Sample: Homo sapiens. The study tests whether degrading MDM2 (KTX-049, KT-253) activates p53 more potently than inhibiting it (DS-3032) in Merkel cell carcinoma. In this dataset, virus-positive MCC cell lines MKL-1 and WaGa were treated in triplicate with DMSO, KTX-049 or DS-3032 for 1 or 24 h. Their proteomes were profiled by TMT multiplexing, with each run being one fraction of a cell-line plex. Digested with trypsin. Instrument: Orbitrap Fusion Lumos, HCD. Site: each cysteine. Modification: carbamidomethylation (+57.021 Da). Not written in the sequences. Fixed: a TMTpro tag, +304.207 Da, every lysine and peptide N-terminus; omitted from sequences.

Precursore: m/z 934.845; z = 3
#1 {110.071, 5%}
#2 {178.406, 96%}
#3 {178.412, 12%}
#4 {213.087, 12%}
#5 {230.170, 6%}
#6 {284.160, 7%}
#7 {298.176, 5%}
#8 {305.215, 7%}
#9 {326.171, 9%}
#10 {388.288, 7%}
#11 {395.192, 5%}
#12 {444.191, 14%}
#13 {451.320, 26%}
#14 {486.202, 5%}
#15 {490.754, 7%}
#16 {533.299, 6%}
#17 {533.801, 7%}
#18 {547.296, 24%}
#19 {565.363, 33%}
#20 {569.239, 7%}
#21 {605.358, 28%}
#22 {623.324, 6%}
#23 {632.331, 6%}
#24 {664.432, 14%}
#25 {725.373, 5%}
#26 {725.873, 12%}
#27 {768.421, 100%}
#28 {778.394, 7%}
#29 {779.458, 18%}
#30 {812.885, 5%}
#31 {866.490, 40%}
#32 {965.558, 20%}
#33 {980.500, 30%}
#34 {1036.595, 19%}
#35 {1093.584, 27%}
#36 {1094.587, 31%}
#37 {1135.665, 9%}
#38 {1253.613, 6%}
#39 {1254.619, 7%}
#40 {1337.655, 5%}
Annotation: {"768.421": "b5+", "866.490": "y5+", "565.363": "y2+", "1094.587": "b8+ M+1", "980.500": "b7+", "605.358": "b4+", "1093.584": "b8+", "451.320": "y1+", "965.558": "y6+", "1036.595": "y7+", "779.458": "y4+", "664.432": "y3+", "213.087": "int PD", "1135.665": "y8+", "326.171": "int PDI", "1254.619": "b9+ M+1", "305.215": "whole tag", "1253.613": "b9+", "486.202": "int PDIC"}
Peptide call: GGSVYPDICTISLVAVSDVNK, 0.99
Mods: only the fixed ones | Elemental formula: C111[13C]14H206N26[15N]4O39S | Theoretical neutral mass: 2801.5130 Da | Bond coverage: 13 of 20 | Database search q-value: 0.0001 | From protein: Protein arginine N-methyltransferase 3 (PRMT3, O60678) | Protein positions: 355-375 | Species: Homo sapiens | Neutral mass: 2801.513 Da | Residues whose order the peaks leave open: G1-V4, P6-D7, T10-L13